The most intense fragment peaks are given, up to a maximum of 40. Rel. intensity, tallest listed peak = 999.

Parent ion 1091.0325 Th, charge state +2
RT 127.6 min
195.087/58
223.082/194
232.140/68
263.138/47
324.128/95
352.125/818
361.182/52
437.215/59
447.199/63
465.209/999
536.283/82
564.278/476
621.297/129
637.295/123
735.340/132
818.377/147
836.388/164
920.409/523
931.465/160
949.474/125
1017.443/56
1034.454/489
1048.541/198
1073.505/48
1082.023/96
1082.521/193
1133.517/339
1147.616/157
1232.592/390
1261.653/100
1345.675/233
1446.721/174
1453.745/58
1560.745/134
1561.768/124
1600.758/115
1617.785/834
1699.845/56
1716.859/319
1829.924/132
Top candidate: (fo)-GHELVGNTIVVNPGEFEEGR (confidence 0.90)
Modifications: formylation on the N-terminus; Elemental formula: C94H145N27O33; Calculated mass: 2180.0498 Da; Error: +0.3 ppm; Explained intensity: 94%; Protein: Metallophosphoesterase TT1561-like domain-containing protein (aq_1956, O67769); Species: Aquifex aeolicus; Observed mass: 2180.050 Da
Ions assigned: 232.140 is y2 | 361.182 is y3 | 637.295 is y5 | 920.409 is y8 | 1034.454 is y9 | 1133.517 is y10 | 1232.592 is y11 | 1345.675 is y12 | 1446.721 is y13 | 1617.785 is y15 | 1716.859 is y16 | 1829.924 is y17 | 223.082 is b2 | 352.125 is b3 | 465.209 is b4 | 564.278 is b5 | 621.297 is b6 | 735.340 is b7 | 836.388 is b8 | 949.474 is b9 | 1048.541 is b10 | 1147.616 is b11 | 1261.653 is b12 | 1600.758 is y15-NH3 | 447.199 is b4-H2O | 818.377 is b8-H2O | 931.465 is b9-H2O | 195.087 is a2 | 324.128 is a3 | 437.215 is a4 | 536.283 is a5 | 1082.023 is prec-H2O^2 | 1082.521 is prec-NH3^2

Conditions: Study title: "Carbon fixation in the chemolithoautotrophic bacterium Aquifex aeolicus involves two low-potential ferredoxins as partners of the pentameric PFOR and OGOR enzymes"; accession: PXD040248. Organism of origin: Aquifex aeolicus. The sample: strain: VF5; material: cells; medium: SME mineral medium with thiosulfate under H2/CO2; time: late exponential phase; extract: total protein extract (5% SDS), S-Trap digestion. The proteins had been digested by trypsin. Instrument used: Q Exactive. Fragmentation used: HCD.